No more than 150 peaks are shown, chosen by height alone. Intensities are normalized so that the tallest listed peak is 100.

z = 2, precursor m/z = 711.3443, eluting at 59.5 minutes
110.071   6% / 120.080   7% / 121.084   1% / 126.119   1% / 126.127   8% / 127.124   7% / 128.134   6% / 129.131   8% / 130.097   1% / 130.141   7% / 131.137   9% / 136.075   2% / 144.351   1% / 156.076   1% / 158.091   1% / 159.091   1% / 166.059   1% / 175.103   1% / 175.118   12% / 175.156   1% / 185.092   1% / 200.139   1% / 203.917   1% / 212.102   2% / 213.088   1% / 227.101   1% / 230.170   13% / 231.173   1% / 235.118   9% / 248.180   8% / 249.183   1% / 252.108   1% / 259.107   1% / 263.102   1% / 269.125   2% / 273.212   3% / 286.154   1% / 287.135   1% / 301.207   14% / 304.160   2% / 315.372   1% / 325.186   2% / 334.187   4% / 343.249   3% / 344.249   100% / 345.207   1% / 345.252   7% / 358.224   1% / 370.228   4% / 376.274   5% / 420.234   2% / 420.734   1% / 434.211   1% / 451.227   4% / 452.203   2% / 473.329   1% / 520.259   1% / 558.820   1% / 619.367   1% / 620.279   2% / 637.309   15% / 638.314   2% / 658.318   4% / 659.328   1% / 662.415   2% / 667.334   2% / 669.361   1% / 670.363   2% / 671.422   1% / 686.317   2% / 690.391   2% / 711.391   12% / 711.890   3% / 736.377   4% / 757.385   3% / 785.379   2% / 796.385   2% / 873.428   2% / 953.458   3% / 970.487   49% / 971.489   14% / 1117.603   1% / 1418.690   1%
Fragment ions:
ion	m/z
y1+ +R	175.118
y2+ +E	304.160
y3+ +F	451.227
y4+ +W	637.309
y5+ +V	736.377
y6+ +H	873.428
y7+ +P	970.487
b1+ +[TMT6plex]-A	301.207
b2+ +C[Trioxidation]	452.203
b4+ +PH	686.317
b5+ +V	785.379
y1-NH3+	158.091
y2-H2O+	286.154
y2-NH3+	287.135
y4-NH3+	620.279
b6-H2O+	953.458
a1+	273.212
a4+	658.318
a5+	757.385
int(PH)	235.118
int(PHV)	334.187
int(PHVWF)	667.334
imm H	110.071
imm F	120.080
imm W	159.091
tag ion	230.170
reporter	126.119
reporter	126.127
reporter	127.124
reporter	128.134
reporter	129.131
reporter	130.141
reporter	131.137
imm F iso1	121.084
tag ion iso1	231.173
y4+ iso1	638.314
y7+ iso1	971.489
Top hit: [TMT6plex]-AC[Trioxidation]PHVWFER
Confidence in the match: 0.90
Molecular formula: C61[13C]4H93N16[15N]O17S | Calculated monoisotopic mass: 1420.6761 Da | Precursor mass error: -1.4 ppm | Matched intensity: 55% | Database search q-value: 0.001 | Neutral mass: 1420.674 Da | Residues the ladder does not order: none

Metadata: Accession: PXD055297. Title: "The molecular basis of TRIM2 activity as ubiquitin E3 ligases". Species listed for the study: Homo sapiens and Mus musculus. Recorded for this sample: method: TMT isobaric labelling, high pH reversed-phase fractionation, nanoLC-MS/MS DDA; fraction: fraction 10. Digestion of the proteins employed trypsin. Fragmentation was done with HCD.